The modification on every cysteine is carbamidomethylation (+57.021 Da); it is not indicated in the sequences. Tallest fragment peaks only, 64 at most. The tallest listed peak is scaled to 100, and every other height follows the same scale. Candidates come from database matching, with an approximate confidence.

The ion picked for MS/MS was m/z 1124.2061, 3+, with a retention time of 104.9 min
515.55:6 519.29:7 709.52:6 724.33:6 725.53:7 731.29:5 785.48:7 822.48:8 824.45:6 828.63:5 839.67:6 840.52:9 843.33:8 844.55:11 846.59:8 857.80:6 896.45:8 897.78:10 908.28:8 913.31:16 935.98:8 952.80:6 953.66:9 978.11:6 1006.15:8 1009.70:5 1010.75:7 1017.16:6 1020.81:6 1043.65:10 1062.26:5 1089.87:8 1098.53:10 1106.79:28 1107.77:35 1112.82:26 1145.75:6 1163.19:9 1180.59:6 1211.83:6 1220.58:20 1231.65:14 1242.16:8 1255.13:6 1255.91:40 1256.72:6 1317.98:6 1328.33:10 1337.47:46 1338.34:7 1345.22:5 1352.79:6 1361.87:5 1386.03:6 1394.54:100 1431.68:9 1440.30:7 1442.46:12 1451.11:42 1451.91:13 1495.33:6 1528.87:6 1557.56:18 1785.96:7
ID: QENVLNYANEQLEEQNSK(+8)GDNVVDINSYK(+8)
Match confidence: probable, 90%
Mods: a heavy SILAC label on K18 and a heavy SILAC label on K29 | Theoretical neutral mass: 3369.5932 Da | Mass error: +1.0 ppm | Matched intensity: 46% | Bond coverage: 13 of 28 | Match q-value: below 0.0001 | Protein: Phage cI-like repressor (NWMN_1921, A0A0H3KDZ7) | Protein's organism: Staphylococcus aureus | Order taken from the database: Q1-E2, N3-V4, Q11-L12, E14-K18, G19-V22, V23-I25, N26-K29
Peak identities:
* 519.29 = y4
* 846.59 = y7
* 1231.65 = y11
* 913.31 = y16++
* 978.11 = y17++
* 1098.53 = y19++
* 1163.19 = y20++
* 1220.58 = y21++
* 1255.91 = y22++
* 1337.47 = y23++
* 1394.54 = y24++
* 1451.11 = y25++
* 1557.56 = y27++
* 1328.33 = y23-H2O++
* 843.33 = b7-H2O

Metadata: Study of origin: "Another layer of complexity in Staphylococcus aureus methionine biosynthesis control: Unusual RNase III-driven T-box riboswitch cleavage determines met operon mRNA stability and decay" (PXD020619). Species of origin: Staphylococcus aureus subsp. aureus str. Newman. Protein cleavage by trypsin. Fragmentation by CID. Fragments were measured at unit resolution, so match them within 0.5 m/z.